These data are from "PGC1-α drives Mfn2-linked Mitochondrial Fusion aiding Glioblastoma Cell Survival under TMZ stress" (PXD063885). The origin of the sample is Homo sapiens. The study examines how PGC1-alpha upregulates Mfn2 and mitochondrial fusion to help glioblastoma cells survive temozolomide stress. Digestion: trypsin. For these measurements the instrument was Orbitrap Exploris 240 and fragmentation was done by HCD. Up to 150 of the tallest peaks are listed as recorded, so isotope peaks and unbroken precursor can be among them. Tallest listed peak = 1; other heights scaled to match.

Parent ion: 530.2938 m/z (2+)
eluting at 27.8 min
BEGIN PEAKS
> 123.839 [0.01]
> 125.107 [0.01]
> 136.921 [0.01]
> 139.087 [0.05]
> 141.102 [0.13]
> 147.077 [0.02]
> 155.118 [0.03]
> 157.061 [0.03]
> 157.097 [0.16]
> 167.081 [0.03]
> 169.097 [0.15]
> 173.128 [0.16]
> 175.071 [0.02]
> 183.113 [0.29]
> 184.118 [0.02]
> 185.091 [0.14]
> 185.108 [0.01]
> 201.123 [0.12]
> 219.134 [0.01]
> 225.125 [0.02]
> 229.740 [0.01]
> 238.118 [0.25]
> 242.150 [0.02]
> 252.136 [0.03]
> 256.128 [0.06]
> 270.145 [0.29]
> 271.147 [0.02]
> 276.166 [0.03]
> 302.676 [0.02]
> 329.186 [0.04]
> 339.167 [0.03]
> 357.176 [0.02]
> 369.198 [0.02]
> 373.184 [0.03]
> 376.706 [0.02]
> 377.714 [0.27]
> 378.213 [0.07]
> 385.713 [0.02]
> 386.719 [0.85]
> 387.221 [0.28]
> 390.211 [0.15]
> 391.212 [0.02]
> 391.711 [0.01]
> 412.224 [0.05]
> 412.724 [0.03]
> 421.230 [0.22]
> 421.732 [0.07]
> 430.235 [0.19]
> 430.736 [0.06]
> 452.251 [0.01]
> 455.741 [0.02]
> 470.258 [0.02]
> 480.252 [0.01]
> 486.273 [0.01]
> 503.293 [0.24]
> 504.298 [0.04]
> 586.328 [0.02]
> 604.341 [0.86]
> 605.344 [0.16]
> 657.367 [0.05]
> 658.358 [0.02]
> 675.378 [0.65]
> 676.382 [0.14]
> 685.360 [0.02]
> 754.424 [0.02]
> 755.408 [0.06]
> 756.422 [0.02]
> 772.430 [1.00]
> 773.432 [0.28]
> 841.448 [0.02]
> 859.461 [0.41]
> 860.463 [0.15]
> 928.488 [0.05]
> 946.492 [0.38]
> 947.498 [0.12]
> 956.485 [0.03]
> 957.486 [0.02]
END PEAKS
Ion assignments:
y(2) 276.166
y(3) 390.211
y(4) 503.293
y(5) 604.341
y(5)^2+ 302.676
y(6) 675.378
y(7) 772.430
y(7)^2+ 386.719
y(8) 859.461
y(8)^2+ 430.235
y(9) 946.492
b(2) 201.123
y(3)-17 373.184
y(5)-18 586.328
y(6)-18 657.367
y(6)-18^2+ 329.186
y(7)-18 754.424
y(7)-17 755.408
y(7)-18^2+ 377.714
y(8)-18 841.448
y(8)-18^2+ 421.230
y(9)-18 928.488
b(2)-18 183.113
b(3)-18 270.145
a(2) 173.128
internal PA-28 141.102
internal SS-28 147.077
internal SS-18 157.061
internal SP-28 157.097
internal SP-18 167.081
internal PA 169.097
internal SS 175.071
internal SP 185.091
internal SPA-18 238.118
internal SPA 256.128
internal SPAT 357.176
b(2)-18 isotope 184.118
b(3)-18 isotope 271.147
y(7)-18^2+ isotope 378.213
y(7)^2+ isotope 387.221
y(3) isotope 391.212
y(8)-18^2+ isotope 421.732
y(8)^2+ isotope 430.736
y(4) isotope 504.298
y(5) isotope 605.344
y(6) isotope 676.382
y(7) isotope 773.432
y(8) isotope 860.463
y(9) isotope 947.498
First choice: LSSPATLNSR(+14.02) (fairly high)
Modifications: methylation on R10
Theoretical neutral mass: 1058.5720 Da
Error: +1.0 ppm
Matched intensity: 94%
Cleavages seen: 8 of 9
Species: Sus scrofa
Neutral mass: 1058.573 Da
Order not fixed by the main ion series: S9-R10